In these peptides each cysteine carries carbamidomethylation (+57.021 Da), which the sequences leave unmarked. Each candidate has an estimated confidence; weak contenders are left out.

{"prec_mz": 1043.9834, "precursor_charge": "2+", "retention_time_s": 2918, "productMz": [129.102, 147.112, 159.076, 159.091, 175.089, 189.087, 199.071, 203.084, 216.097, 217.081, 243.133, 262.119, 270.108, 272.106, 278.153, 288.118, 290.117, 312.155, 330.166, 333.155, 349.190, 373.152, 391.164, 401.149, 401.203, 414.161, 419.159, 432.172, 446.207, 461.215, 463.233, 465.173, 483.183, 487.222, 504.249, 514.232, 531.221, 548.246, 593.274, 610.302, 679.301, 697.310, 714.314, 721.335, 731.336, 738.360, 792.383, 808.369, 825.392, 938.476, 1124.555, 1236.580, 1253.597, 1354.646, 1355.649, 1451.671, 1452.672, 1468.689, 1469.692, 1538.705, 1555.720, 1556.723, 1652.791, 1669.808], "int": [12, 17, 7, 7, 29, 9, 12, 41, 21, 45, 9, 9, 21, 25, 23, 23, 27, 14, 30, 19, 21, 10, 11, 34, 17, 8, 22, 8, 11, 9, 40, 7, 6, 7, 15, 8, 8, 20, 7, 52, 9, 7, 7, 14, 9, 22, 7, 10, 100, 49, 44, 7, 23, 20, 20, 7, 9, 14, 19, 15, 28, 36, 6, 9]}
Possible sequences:
1) MASELSNTEWLSQFNAMK (confidence 99%)
Modifications: none
Monoisotopic mass: 2085.9500 Da
Mass error: +1.1 ppm
Matched intensity: 90%
Bonds covered: 16 of 17
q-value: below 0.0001
Precursor neutral mass: 2085.952 Da
Peak annotations:
147.112,y1
278.153,y2
349.190,y3
463.233,y4
610.302,y5
738.360,y6
825.392,y7
938.476,y8
1124.555,y9
1253.597,y10
1354.646,y11
1468.689,y12
1555.720,y13
203.084,b2
290.117,b3
419.159,b4
129.102,y1-H2O
446.207,y4-NH3
593.274,y5-NH3
721.335,y6-NH3
808.369,y7-NH3
1236.580,y10-NH3
1451.671,y12-NH3
1538.705,y13-NH3
272.106,b3-H2O
401.149,b4-H2O
514.232,b5-H2O
175.089,a2
262.119,a3
391.164,a4
159.076,internal AS
189.087,internal SE-CO
199.071,internal SE-H2O
216.097,internal NT
217.081,internal SE
243.133,internal EL
270.108,internal ASE-H2O
288.118,internal ASE
312.155,internal SEL-H2O
330.166,internal SEL
333.155,internal FNA
401.203,internal ASEL
432.172,internal SNTE
461.215,internal QFNA
531.221,internal NTEW
159.091,imm. W
1355.649,y11 iso1
1452.672,y12-NH3 iso1
1469.692,y12 iso1
1556.723,y13 iso1

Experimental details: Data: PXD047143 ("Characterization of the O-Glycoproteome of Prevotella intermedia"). The sample analysed here came from Prevotella intermedia ATCC 25611 = DSM 20706. Digested with trypsin. Note that the instrument was Orbitrap Fusion Lumos.